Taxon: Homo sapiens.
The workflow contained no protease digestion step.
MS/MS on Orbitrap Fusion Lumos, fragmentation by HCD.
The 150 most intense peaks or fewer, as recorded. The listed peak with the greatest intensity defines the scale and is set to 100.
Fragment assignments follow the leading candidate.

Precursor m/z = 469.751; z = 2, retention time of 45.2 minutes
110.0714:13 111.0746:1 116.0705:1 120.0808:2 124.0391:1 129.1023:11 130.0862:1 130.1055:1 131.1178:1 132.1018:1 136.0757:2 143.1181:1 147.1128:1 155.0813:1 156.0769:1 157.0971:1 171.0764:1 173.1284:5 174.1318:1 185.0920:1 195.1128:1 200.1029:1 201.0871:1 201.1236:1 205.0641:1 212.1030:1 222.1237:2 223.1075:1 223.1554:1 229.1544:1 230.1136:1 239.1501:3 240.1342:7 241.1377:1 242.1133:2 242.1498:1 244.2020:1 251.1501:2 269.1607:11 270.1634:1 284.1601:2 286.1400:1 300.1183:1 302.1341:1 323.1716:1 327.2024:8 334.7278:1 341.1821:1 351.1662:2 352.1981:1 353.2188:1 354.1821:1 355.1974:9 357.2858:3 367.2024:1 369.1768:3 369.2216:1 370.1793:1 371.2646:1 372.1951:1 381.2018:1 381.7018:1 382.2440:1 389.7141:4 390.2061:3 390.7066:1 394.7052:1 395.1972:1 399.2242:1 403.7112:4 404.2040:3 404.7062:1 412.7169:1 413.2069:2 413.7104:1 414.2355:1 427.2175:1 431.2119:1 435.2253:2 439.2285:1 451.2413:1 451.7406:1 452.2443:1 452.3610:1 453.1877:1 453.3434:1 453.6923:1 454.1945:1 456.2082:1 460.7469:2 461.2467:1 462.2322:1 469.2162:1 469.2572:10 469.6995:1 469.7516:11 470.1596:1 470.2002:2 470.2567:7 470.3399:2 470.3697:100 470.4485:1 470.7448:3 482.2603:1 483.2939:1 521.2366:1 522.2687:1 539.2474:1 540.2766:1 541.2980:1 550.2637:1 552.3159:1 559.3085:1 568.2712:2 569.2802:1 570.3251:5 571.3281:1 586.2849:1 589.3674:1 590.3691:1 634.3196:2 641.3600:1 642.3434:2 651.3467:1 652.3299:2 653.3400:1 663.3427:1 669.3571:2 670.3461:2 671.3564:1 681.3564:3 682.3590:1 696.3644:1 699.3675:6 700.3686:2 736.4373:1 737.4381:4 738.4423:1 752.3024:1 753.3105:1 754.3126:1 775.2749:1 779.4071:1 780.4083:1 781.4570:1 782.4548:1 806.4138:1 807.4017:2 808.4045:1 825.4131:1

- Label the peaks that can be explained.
  y1 at 132.1018; y2 at 269.1607; y3 at 382.2440; y4 at 483.2939; y4++ at 242.1498; y5 at 570.3251; y6 at 699.3675; y7++ at 414.2355; b2 at 240.1342; b3 at 369.1768; b4 at 456.2082; b6 at 670.3461; b7 at 807.4017; b7++ at 404.2040; y2-H2O at 251.1501; y5-H2O at 552.3159; y6-H2O at 681.3564; b2-H2O at 222.1237; b2-NH3 at 223.1075; b3-H2O at 351.1662; b5-H2O at 539.2474; b6-H2O at 652.3299; b7-H2O++ at 395.1972; a3 at 341.1821; a6 at 642.3434; a7 at 779.4071; prec-H2O++ at 460.7469; prec++ at 469.7516; int TLH at 352.1981; int ESTL at 431.2119; int STLH at 439.2285; immonium H at 110.0714; immonium H isotope at 111.0746; b2 isotope at 241.1377; y2 isotope at 270.1634; b3 isotope at 370.1793; b7++ isotope at 404.7062; prec-H2O++ isotope at 461.2467; prec++ isotope at 470.2567; y5 isotope at 571.3281; y6-H2O isotope at 682.3590; y6 isotope at 700.3686; a7 isotope at 780.4083; b7 isotope at 808.4045

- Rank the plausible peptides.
  1. [Gln->pyro-Glu]-QKESTLHL (99%)

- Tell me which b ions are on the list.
  b2, b3, b4, b6 and b7.

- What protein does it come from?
  Ubiquitin-ribosomal protein eL40 fusion protein (UBA52, P62987), residues 62 to 69 (shared; other genes: 4).

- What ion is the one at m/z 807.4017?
  Ion: b7. m/z: 807.4017. Corresponds to the first 7 residues (QKESTLH), charge 1+.